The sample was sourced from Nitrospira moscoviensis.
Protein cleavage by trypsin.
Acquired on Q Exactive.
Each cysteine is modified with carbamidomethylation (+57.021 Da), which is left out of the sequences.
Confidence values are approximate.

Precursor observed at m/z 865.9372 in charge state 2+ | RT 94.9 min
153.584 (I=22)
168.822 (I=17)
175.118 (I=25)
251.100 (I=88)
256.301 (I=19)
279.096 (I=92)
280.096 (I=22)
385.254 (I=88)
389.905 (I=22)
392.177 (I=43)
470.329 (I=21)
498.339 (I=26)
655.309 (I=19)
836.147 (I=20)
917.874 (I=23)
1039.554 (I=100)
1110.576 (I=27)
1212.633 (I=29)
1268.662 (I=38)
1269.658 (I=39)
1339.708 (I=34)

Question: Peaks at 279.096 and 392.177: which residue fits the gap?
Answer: The difference is 113.081, which corresponds to leucine or isoleucine (L/I), residue mass 113.084.

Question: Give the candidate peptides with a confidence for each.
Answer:
#1 DYLAGTAPEEWIPLR | 0.99

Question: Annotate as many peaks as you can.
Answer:
175.12 y1
251.10 a2
279.10 b2
385.25 y3
392.18 b3
498.34 y4
655.31 PEEWI internal
1039.55 y8
1110.58 y9
1268.66 y11
1269.66 y11 iso1
1339.71 y12

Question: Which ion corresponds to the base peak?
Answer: The ion observed at m/z 1039.554 is y8. It represents the last 8 residues (PEEWIPLR), charge 1+.

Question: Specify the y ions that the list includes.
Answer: y1, y3, y4, y8, y9, y11 and y12.

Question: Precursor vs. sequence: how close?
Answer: m/z (calc) = 865.9410; error = -4.4 ppm.

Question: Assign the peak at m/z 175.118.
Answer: The annotation at m/z 175.118 is y1, which stands for the last residue (R), charge 1+.